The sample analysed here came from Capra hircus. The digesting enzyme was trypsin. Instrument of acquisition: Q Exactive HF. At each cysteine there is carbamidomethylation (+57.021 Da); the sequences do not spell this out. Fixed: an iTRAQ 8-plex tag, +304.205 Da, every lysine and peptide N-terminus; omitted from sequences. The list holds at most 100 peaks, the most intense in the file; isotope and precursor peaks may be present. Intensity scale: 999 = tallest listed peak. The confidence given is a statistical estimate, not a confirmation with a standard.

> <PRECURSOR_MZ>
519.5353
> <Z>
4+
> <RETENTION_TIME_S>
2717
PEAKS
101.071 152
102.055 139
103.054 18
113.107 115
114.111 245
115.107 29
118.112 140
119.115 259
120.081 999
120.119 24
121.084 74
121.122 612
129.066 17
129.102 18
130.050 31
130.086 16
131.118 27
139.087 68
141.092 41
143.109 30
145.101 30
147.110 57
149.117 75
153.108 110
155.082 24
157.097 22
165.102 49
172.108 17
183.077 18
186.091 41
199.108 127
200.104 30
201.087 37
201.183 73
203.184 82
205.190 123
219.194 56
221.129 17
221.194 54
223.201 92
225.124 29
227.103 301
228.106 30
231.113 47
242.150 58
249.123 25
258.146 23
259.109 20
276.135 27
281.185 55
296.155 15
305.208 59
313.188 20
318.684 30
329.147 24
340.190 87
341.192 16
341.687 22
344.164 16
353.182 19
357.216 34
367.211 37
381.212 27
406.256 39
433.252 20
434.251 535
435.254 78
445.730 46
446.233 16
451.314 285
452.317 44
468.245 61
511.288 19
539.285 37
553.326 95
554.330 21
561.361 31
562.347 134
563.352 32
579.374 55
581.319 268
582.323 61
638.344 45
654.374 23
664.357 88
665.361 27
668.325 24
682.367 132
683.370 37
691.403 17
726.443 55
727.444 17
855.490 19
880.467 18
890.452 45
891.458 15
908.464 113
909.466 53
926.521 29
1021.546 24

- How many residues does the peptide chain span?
  12 residues long.

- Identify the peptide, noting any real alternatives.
  EFTPELQAEFQK, 99%

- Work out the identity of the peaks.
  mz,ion
101.071,Q immonium
102.055,E immonium
113.107,reporter ion
114.111,reporter ion
115.107,reporter ion
118.112,reporter ion
119.115,reporter ion
120.119,reporter ion
121.122,reporter ion
313.188,int(LQA)
329.147,int(QAE)
406.256,a1
434.251,b1
435.254,b1 M+1
451.314,y1
452.317,y1 M+1
468.245,int(PELQ)
553.326,a2
554.330,a2 M+1
561.361,y2-18
562.347,y2-17
563.352,y2-17 M+1
579.374,y2
581.319,b2
582.323,b2 M+1
654.374,a3
664.357,b3-18
665.361,b3-18 M+1
668.325,int(PELQAE)
682.367,b3
683.370,b3 M+1
726.443,y3
727.444,y3 M+1
855.490,y4
880.467,a5
890.452,b5-18
891.458,b5-18 M+1
908.464,b5
909.466,b5 M+1
926.521,y5
1021.546,b6

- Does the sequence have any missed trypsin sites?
  Zero.